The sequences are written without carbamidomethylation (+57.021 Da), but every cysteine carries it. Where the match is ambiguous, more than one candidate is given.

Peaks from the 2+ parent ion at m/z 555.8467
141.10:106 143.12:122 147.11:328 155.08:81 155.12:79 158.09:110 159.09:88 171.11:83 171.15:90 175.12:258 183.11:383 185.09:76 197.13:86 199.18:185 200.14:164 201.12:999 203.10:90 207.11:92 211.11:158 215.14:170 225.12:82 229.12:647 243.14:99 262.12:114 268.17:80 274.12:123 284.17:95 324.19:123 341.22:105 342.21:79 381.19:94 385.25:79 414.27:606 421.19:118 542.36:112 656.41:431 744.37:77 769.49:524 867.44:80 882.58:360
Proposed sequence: EVILNKPGLK
Confidence: firm
Could also be: none
Modified residues: none
Chemical formula: C51H91N13O14
Explained intensity: 63%
From protein: Aldo-keto reductase family 1 member D1 (Akr1d1, P31210)
Protein's organism: Rattus norvegicus
Observed mass: 1109.679 Da
Peptide ends: one end was not made by the enzyme
Peak identities:
  201.12 a2+
  229.12 b2+
  414.27 y4+
  769.49 y7+
  656.41 y6+
  882.58 y8+
  147.11 y1+
  211.11 b2-H2O+
  324.19 b3-H2O+
  143.12 int(GL-CO)
  542.36 y5+
  341.22 int(ILN)
  171.11 int(GL)
  155.08 int(PG)
  268.17 int(PGL)
  342.21 b3+
  385.25 y7++

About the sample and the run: The sample analysed here came from Rattus norvegicus. The enzyme used for digestion was trypsin. Spectra were recorded on Q Exactive using HCD fragmentation.